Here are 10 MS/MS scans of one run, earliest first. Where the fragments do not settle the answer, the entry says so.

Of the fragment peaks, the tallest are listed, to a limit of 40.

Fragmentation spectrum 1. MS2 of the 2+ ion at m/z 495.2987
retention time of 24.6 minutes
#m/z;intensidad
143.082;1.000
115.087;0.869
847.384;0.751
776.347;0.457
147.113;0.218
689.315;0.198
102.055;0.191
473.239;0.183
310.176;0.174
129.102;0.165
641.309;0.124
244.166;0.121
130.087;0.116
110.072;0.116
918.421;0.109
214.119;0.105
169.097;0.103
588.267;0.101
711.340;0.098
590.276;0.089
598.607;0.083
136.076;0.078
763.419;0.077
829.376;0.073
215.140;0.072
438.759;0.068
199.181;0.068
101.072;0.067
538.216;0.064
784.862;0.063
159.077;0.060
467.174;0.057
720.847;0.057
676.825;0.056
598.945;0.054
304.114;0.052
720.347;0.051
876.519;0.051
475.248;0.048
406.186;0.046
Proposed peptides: {"ILQRQGFK": 0.90}
Matched intensity: 13%; Bonds covered: 3 of 7
Fragment ions:
Q immonium 101.072
y1-H2O 129.102
y1-NH3 130.087
y1 147.113
a2 199.181
y7 2+ 438.759
y6 763.419
y7 876.519

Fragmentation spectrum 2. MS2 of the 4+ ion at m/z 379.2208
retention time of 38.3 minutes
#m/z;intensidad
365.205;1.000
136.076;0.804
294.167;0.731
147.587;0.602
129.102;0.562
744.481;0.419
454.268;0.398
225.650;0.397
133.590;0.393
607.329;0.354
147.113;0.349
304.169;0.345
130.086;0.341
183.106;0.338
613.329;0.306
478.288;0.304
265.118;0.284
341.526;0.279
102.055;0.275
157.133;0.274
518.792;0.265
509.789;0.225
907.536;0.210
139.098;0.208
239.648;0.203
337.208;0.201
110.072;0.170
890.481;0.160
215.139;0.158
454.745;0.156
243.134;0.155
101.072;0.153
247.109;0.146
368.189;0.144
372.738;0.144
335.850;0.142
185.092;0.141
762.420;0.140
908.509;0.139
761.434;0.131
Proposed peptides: {"RHALEYSLRIQK": 0.99}
Matched intensity: 68%; Bonds covered: 6 of 11
Fragment ions:
Q immonium 101.072
E immonium 102.055
H immonium 110.072
y1-H2O 129.102
y1-NH3 130.086
Y immonium 136.076
y1 147.113
b2 2+ 147.587
b3 2+ 183.106
int LE-CO 215.139
b4 2+ 239.648
int LE 243.134
b2 294.167
b5 2+ 304.169
a3 337.208
b3 365.205
y6 2+ 372.738
y7 2+ 454.268
b4 478.288
y8-H2O 2+ 509.789
y8 2+ 518.792
b5 607.329
y7 907.536

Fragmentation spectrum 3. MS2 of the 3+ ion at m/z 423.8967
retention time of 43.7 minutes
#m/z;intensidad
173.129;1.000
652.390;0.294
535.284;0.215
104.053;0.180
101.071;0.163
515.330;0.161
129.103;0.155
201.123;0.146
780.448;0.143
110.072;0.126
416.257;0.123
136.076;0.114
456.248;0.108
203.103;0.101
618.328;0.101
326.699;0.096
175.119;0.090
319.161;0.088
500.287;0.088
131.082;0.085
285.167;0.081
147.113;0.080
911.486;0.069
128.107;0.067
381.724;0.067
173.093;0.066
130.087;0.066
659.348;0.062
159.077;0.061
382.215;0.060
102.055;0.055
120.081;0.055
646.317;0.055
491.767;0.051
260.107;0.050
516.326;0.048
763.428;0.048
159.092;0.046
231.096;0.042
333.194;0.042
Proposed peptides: {"TVSAMQHVLQR": 0.99}
Matched intensity: 71%; Bonds covered: 8 of 10
Fragment ions:
Q immonium 101.071
M immonium 104.053
H immonium 110.072
int SA-CO 131.082
int SA 159.077
a2 173.129
y1 175.119
b2 201.123
int MQ 260.107
y2-H2O 285.167
y5 2+ 326.699
y6-NH3 2+ 382.215
y3 416.257
y7 2+ 456.248
y8 2+ 491.767
y4 515.330
y9 2+ 535.284
y5 652.390
y6-NH3 763.428
y6 780.448
y7 911.486

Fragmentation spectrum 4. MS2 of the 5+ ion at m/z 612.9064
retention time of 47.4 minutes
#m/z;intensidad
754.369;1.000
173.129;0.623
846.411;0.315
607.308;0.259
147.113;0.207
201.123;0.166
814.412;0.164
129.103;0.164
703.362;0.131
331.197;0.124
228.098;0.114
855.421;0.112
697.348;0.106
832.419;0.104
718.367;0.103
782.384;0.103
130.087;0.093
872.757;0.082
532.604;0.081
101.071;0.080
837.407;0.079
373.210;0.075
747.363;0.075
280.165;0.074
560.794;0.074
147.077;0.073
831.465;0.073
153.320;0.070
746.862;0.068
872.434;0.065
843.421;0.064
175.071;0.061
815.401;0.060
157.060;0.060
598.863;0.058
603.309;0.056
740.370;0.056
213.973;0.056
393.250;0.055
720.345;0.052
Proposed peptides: {"TVSSASSPAMTHRNLTSSSLNDISDKPEK": 0.90}
Matched intensity: 32%; Bonds covered: 7 of 28
Fragment ions:
y1-H2O 129.103
y1-NH3 130.087
y1 147.113
a2 173.129
b2 201.123
y3 373.210
y6 703.362
y22 3+ 814.412
y23 3+ 843.421
y24 3+ 872.434

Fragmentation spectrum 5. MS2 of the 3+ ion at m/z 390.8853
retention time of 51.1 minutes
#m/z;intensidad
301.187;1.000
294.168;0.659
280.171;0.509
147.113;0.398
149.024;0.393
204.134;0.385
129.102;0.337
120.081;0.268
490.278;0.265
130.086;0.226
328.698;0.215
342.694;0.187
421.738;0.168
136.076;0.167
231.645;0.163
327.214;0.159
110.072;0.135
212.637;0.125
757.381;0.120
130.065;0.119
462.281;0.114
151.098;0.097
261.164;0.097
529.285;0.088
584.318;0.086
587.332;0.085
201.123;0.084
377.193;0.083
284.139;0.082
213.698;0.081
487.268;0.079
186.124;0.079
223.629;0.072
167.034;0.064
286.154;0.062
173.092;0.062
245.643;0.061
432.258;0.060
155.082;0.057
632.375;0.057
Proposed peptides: {"LGRYPPWPGK": 0.99}
Matched intensity: 62%; Bonds covered: 8 of 9
Fragment ions:
y1-H2O 129.102
y1-NH3 130.086
Y immonium 136.076
y1 147.113
y3 2+ 151.098
int PG 155.082
y2-H2O 186.124
y2 204.134
b4 2+ 245.643
int PW 284.139
b5 2+ 294.168
y3 301.187
b3 327.214
b6 2+ 342.694
int GRY 377.193
a4 462.281
y4 487.268
b4 490.278
y9 2+ 529.285
y5 584.318
b5 587.332

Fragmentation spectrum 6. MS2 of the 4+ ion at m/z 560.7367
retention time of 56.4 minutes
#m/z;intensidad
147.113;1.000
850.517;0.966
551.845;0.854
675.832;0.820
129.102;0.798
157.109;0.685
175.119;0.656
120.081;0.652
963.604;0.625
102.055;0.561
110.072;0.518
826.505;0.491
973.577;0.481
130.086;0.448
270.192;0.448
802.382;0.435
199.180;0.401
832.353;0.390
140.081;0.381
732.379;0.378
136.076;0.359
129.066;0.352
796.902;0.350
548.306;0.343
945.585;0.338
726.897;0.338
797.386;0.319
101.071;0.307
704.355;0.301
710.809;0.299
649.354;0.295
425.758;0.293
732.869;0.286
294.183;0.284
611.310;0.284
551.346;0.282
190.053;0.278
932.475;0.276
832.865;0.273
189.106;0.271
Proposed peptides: {"AGCECLNESDEHGFDNCLRK": 0.60}
Fragment ions:
a2 101.071
E immonium 102.055
H immonium 110.072
F immonium 120.081
b2 129.066
y1-H2O 129.102
y1-NH3 130.086
y1 147.113
y12 2+ 710.809
y14 2+ 832.353

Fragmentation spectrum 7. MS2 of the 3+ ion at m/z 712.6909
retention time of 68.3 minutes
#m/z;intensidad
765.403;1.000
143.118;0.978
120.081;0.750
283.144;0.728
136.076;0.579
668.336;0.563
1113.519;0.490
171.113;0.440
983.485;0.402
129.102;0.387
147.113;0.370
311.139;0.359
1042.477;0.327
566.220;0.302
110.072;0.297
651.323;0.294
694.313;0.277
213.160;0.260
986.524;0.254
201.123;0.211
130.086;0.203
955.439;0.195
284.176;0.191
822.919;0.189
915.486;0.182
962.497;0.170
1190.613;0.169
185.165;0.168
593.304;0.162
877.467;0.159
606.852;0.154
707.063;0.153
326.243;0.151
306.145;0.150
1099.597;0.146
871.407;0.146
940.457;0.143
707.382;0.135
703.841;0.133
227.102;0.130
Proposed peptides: {"AVSSFDPEIDLSNQSGRVSK": 0.90}
Matched intensity: 40%; Bonds covered: 6 of 19
Fragment ions:
F immonium 120.081
y1-H2O 129.102
y1-NH3 130.086
a2 143.118
y1 147.113
b2 171.113
y14 2+ 765.403
y15 2+ 822.919
y9 962.497
y18 2+ 983.485
y11 1190.613

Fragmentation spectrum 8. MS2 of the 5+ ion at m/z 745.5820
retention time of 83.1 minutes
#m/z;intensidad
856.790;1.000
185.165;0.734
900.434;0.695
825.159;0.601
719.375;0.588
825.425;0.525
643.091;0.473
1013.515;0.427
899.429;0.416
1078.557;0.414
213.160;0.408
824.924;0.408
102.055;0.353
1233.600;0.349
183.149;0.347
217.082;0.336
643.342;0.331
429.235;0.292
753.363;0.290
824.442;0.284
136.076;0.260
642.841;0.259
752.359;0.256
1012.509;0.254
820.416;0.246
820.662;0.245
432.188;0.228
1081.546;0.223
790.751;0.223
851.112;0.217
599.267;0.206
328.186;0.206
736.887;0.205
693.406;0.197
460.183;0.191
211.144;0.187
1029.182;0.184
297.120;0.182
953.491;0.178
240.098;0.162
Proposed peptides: {"VLDTPLSEGDEPTTLPAQRDLGHTVQMEGYLGRK": 0.90}
Matched intensity: 42%; Bonds covered: 11 of 33
Fragment ions:
E immonium 102.055
Y immonium 136.076
a2 185.165
b2 213.160
b3 328.186
b4 429.235
int PLSEGD 599.267
y6 693.406
y19 3+ 719.375
y21 3+ 790.751
y22 3+ 824.442
y23 3+ 856.790
y8 953.491
y28 3+ 1029.182
y19 2+ 1078.557
y9 1081.546

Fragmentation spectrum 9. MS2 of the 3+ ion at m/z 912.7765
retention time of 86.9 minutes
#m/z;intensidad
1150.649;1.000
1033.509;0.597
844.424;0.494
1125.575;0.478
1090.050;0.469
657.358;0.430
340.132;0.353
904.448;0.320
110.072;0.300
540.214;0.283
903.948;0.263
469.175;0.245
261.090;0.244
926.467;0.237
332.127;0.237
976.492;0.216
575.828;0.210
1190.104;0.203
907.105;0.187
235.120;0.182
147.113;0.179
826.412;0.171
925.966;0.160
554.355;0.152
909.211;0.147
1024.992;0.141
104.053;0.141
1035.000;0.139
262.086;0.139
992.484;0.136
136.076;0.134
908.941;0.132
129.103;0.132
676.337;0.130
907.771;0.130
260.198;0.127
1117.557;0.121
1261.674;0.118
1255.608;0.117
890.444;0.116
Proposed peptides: {"EPMEALNTAQGARDFIYSLHSTER": 0.90}
Matched intensity: 55%; Bonds covered: 10 of 23
Fragment ions:
M immonium 104.053
H immonium 110.072
Y immonium 136.076
int ME 261.090
int MEA 332.127
b3-H2O 340.132
b4-H2O 469.175
b5-H2O 540.214
b13-H2O 2+ 676.337
y14 2+ 826.412
y15 2+ 890.444
parent-NH3 3+ 907.105
y16 2+ 925.966
y16 2+ iso1 926.467
y17 2+ 976.492
y8 992.484
y18-NH3 2+ 1024.992
y18 2+ 1033.509
y19 2+ 1090.050
y20 2+ 1125.575
y21 2+ 1190.104
y22 2+ 1255.608

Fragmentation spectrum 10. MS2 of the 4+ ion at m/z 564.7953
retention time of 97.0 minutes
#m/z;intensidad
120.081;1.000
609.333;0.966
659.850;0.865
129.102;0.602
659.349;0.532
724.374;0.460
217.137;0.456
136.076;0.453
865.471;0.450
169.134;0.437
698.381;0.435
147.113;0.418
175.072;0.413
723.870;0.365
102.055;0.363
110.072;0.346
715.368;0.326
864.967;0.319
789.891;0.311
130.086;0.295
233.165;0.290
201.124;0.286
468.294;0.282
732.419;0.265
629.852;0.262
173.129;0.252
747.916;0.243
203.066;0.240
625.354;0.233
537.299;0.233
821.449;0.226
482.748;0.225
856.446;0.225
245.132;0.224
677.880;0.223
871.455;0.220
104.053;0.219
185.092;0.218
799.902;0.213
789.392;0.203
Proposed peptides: {"DSLDPSFVHASRLLAEEIEK": 0.90}
Matched intensity: 47%; Bonds covered: 8 of 19
Fragment ions:
E immonium 102.055
H immonium 110.072
F immonium 120.081
y1-H2O 129.102
y1-NH3 130.086
y1 147.113
a2 175.072
b2 203.066
y16 3+ 609.333
y11 2+ 629.852
y12 2+ 698.381
y13 2+ 747.916
y14 2+ 821.449
y15-NH3 2+ 856.446
y15 2+ 864.967
y15 2+ iso1 865.471

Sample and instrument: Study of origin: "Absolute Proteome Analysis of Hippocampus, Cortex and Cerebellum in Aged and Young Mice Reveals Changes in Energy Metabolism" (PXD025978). Taxonomy: Mus musculus. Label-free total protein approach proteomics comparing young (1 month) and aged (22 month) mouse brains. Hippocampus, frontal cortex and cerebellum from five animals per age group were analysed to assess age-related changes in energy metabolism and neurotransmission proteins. Sample conditions: strain: C57BL/10J; extract: SDS lysate, MED FASP LysC and trypsin digest. The protein sample was treated with trypsin for digestion. Spectra from Q Exactive HF, fragmentation method HCD.